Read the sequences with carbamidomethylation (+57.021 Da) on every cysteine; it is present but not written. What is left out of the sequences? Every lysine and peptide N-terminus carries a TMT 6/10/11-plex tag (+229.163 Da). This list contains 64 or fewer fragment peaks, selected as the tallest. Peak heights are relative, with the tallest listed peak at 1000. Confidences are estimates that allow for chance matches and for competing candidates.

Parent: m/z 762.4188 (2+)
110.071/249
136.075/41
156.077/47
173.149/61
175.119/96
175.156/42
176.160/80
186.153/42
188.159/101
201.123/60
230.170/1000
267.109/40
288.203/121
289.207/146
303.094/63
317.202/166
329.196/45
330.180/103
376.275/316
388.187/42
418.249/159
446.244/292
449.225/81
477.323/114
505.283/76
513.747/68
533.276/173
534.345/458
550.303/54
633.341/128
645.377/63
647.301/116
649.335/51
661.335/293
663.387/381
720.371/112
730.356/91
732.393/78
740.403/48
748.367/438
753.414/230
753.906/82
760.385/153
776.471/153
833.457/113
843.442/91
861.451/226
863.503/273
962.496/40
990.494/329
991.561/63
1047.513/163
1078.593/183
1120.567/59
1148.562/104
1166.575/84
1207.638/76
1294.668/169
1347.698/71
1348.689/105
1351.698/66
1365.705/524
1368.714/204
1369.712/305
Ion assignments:
mz,ion
230.170,intact tag
534.345,y3
748.367,b5
663.387,y4
990.494,b7
376.275,y1
661.335,b4
446.244,b2
863.503,y6
753.414,p-H2O²⁺
861.451,b6
1078.593,y8
533.276,b3
317.202,b1
1047.513,b8
418.249,a2
776.471,y5
289.207,a1
633.341,a4
477.323,y2
833.457,a6
720.371,a5
1148.562,b9
730.356,b5-H2O
843.442,b6-H2O
753.906,p-NH3²⁺
505.283,a3
1207.638,y9
991.561,y7
645.377,y4-H2O
201.123,SI internal
1120.567,a9
962.496,a7
Putative peptide: SESQSIEGTK
Reliability: confident
Precursor error: -0.9 ppm
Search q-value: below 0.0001
Protein's organism: Drosophila melanogaster
Residues the ladder does not order: none

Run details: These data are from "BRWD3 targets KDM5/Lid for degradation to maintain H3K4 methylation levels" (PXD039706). The biological source of the sample is Drosophila melanogaster. Sample details: material: embryos; time: 18-24 h after egg laying; extract: anti-HA immunoprecipitation; mixed conditions: BRWD3-HA IP and Oregon-R control IP, 3 replicates each. The digesting enzyme was trypsin. Instrument: Orbitrap Fusion; fragmentation: HCD.